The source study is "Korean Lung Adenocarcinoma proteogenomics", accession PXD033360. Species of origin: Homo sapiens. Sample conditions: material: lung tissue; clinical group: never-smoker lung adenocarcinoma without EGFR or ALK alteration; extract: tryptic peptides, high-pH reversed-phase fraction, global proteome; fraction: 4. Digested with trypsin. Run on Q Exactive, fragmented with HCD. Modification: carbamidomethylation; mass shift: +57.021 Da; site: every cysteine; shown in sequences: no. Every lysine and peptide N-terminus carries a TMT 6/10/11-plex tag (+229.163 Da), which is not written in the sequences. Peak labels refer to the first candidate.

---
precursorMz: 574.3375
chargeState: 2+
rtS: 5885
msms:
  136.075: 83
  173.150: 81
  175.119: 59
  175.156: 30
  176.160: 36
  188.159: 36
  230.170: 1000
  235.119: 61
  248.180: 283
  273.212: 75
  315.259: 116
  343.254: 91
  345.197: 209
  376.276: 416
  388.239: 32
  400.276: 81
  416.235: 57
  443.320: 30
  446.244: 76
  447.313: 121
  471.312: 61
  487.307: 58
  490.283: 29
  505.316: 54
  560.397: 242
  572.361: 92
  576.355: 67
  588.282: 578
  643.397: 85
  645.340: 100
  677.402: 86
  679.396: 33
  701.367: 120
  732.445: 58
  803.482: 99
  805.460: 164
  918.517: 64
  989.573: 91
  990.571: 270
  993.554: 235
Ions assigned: 230.170 [tag ion]; 588.282 [b4]; 376.276 [y1]; 560.397 [y3]; 345.197 [b1]; 447.313 [y2]; 701.367 [b5]; 803.482 [y6]; 732.445 [y5]; 416.235 [b2]; 388.239 [a2]
Suggested sequence: DAGDLAK
Estimated probability: 99%
PTMs: only the fixed ones
Molecular formula: C44[13C]8H88N10[15N]2O16
Theoretical neutral mass: 1146.6650 Da
Mass error: -4.0 ppm
Matched intensity: 53%
Cleavages seen: 5 of 6
Source protein: Exosome RNA helicase MTR4 (MTREX, P42285)
Location: 352-358
Species: Homo sapiens
Measured neutral mass: 1146.660 Da
Residues the ladder does not order: G3-D4